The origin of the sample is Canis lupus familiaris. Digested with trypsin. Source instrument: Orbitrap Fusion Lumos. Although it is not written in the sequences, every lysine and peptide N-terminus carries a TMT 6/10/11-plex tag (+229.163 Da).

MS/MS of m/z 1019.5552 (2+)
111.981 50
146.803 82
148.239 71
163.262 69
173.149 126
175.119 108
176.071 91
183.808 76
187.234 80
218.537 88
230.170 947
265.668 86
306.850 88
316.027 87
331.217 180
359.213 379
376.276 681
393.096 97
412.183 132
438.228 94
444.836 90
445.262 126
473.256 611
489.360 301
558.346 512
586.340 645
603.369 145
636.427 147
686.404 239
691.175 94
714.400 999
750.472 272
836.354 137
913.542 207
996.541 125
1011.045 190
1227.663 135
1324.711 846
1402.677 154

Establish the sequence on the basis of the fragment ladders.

The 2+ precursor ion, m/z 1019.5552, has neutral mass 2037.096 Da.

Start at 19.018 (water plus a proton) and follow the y series from the C-terminus:
y1 376.276: +357.258 = K(+229.16)
y2 489.360: +113.084 = L/I
y3 636.427: +147.067 = F
y4 750.472: +114.045 = N
y5 913.542: +163.070 = Y
y? 1227.663: +314.121 = a mass that would fit Q + W
y? 1324.711: +97.048 = P
Subtracting the last y ion from MH+: 713.39 = a gap, left open

From the N-terminus, the b series, with one proton (1.007) as its origin:
b1 359.213: +358.206 = E with the terminal +229.16
b2 473.256: +114.043 = N
b3 586.340: +113.084 = L/I
b4 714.400: +128.060 = Q
b? 996.541: +282.141 = a gap, left open
b? 1402.677: +406.136 = a gap, left open
MH+ less water exceeds the last b ion by 617.42, corresponding to a gap, left open

Given the precursor mass, the b ion at 996.541 and the y ion at 1227.663 break bonds that are 185.09 apart: a mass that would fit A + N, or G + Q
Given the precursor mass, the b ion at 996.541 and the y ion at 913.542 break bonds that are 129.03 apart: E

Together the steps give ENLQP{185.09}EYNFLK, with each open stretch written as its mass. I and L are not distinguished.

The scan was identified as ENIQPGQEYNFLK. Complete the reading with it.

Gap 185.09 -> GQ (185.080)
Total: 2037.094 Da calculated, 2037.096 Da from the precursor.

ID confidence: 99%
Fragment ions:
m/z 230.170: whole tag
m/z 331.217: a1
m/z 359.213: b1
m/z 376.276: y1
m/z 412.183: int PGQE
m/z 445.262: a2
m/z 473.256: b2
m/z 489.360: y2
m/z 558.346: a3
m/z 586.340: b3
m/z 636.427: y3
m/z 686.404: a4
m/z 714.400: b4
m/z 750.472: y4
m/z 913.542: y5
m/z 996.541: b7
m/z 1011.045: p-NH3²⁺
m/z 1227.663: y8
m/z 1324.711: y9
m/z 1402.677: b10